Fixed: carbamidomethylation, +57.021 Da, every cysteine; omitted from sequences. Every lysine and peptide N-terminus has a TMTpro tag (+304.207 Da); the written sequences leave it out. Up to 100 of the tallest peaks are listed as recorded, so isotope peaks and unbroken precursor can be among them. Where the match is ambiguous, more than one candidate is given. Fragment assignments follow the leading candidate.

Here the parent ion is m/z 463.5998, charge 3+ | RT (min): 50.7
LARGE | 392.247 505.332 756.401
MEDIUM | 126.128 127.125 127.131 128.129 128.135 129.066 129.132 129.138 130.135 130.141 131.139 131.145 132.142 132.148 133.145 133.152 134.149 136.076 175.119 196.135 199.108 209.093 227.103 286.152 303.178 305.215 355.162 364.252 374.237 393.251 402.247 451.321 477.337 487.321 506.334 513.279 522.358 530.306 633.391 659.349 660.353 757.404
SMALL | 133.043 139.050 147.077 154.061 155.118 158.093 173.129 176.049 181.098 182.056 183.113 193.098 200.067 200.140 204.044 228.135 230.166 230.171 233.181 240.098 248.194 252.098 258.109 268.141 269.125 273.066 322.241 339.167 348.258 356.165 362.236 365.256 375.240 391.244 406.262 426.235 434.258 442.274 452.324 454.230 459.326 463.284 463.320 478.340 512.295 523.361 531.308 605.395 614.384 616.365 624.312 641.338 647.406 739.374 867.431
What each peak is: {"392.247": "b1", "756.401": "y6", "505.332": "b2", "129.138": "reporter ion", "757.404": "y6 isotope", "126.128": "reporter ion", "128.135": "reporter ion", "130.135": "reporter ion", "133.145": "reporter ion", "129.132": "reporter ion", "132.148": "reporter ion", "530.306": "y4", "175.119": "y1", "131.145": "reporter ion", "130.141": "reporter ion", "128.129": "reporter ion", "355.162": "internal-QPE", "131.139": "reporter ion", "305.215": "whole tag", "227.103": "internal-PE", "133.152": "reporter ion", "134.149": "reporter ion", "132.142": "reporter ion", "477.337": "a2", "127.131": "reporter ion", "127.125": "reporter ion", "659.349": "y5", "393.251": "b1 isotope", "199.108": "internal-PE-28", "633.391": "b3", "487.321": "b2-18", "364.252": "a1", "402.247": "y3", "303.178": "y2", "286.152": "y2-17", "660.353": "y5 isotope", "513.279": "y4-17", "506.334": "b2 isotope", "209.093": "internal-PE-18", "228.135": "internal-QV", "641.338": "y5-18", "739.374": "y6-17", "531.308": "y4 isotope", "158.093": "y1-17", "356.165": "internal-QPE isotope", "478.340": "a2 isotope", "605.395": "a3", "867.431": "y7-17", "454.230": "internal-PEQV", "240.098": "internal-EQ-18", "258.109": "internal-EQ", "365.256": "a1 isotope", "200.140": "internal-QV-28", "616.365": "b3-17", "512.295": "y4-18"}
Top hit: SIQPEQVQR
Conf.: 0.99
Mods: only the fixed ones
Chemical formula: C53[13C]7H102N16[15N]2O19
Matched intensity: 81%
Cleavages seen: 8 of 8
Organism: Rattus norvegicus
Neutral mass: 1387.778 Da
Residues the ladder does not order: none

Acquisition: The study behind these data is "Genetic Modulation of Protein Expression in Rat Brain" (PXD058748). Sample species: Rattus norvegicus. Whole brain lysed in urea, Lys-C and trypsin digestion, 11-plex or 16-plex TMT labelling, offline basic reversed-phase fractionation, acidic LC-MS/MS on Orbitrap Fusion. Recorded for this sample: material: whole brain. Cleaved with trypsin. Acquired on Orbitrap Fusion with HCD.